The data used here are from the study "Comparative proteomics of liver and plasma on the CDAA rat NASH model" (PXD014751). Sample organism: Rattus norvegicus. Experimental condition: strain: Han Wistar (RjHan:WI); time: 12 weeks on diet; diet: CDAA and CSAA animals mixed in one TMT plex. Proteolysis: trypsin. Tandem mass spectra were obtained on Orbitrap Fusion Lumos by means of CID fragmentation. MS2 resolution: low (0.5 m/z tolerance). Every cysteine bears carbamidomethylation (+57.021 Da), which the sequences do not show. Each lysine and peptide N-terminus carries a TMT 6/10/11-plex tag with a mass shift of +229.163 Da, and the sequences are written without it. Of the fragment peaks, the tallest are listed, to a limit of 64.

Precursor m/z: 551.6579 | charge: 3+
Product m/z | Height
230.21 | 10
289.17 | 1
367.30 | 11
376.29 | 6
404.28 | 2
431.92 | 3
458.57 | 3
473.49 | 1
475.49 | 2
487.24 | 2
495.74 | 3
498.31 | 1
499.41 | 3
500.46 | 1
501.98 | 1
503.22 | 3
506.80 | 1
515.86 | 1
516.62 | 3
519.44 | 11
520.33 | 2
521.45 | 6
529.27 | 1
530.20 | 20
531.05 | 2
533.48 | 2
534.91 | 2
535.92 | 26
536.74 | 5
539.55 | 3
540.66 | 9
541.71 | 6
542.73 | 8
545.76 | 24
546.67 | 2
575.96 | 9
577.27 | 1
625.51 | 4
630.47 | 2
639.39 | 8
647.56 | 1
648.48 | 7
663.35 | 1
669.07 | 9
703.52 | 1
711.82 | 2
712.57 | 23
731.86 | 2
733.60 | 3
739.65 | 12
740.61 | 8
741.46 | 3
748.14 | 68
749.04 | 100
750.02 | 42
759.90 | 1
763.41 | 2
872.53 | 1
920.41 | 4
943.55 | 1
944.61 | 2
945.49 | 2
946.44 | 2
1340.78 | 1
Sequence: SSVCQEKK (very likely, 90%)
Elemental formula: C62[13C]12H128N15[15N]3O21S; Calculated mass: 1651.9536 Da; Precursor mass error: -1.0 ppm; Intensity explained: 16%; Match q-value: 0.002; Peptide ends: one end was not made by the enzyme; Order not shown by the fragments: none
Fragment matches: 733.60 -> y2 | 367.30 -> y2^2+ | 431.92 -> y3^2+ | 495.74 -> y4^2+ | 575.96 -> y5^2+ | 625.51 -> y6^2+ | 669.07 -> y7^2+ | 503.22 -> b3 | 663.35 -> b4 | 920.41 -> b6 | 639.39 -> b7^2+ | 475.49 -> a3 | 545.76 -> p-H2O^3+